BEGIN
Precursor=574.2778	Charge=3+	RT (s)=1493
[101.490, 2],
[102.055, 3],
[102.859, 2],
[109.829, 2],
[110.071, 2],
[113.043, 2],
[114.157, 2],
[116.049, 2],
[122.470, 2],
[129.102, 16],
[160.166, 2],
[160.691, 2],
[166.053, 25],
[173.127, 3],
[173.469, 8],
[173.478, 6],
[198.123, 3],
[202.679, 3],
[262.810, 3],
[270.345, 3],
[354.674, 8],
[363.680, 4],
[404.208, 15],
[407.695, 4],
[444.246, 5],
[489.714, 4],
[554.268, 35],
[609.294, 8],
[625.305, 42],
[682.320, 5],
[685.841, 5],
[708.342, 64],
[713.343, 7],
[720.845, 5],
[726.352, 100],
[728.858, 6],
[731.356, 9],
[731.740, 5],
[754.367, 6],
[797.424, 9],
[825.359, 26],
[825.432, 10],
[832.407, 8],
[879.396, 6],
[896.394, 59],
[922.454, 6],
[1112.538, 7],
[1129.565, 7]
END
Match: RGPAGDATVASEKESVM[Oxidation]
Certainty: 99%
Theoretical neutral mass: 1719.8098 Da; Error: +1.0 ppm; Bond coverage: 8 of 16; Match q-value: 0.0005; Protein match: Neutral amino acid transporter B(0) (SLC1A5, Q15758); Species: Homo sapiens; Observed mass: 1719.812 Da
Peak labels: 102.055 is Imm-E, 166.053 is y1, 354.674 is b8-H2O^2, 363.680 is b8^2, 404.208 is b9-H2O^2, 444.246 is internal KESV, 554.268 is b6, 609.294 is y5, 625.305 is b7, 708.342 is b8-H2O, 726.352 is b8, 728.858 is b15^2, 797.424 is a9, 825.359 is y7, 825.432 is b9, 832.407 is y8-CH4SO, 896.394 is y8, 1112.538 is b12

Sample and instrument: Species: Homo sapiens. Conditions of this sample: material: B lymphoblastoid cells (EBV-transformed), HLA-DQ8 immunopurified peptides; extract: anti-HLA-DQ immunoaffinity, acid elution. Enzyme: none (no digestion step). Note that the instrument was Orbitrap Fusion.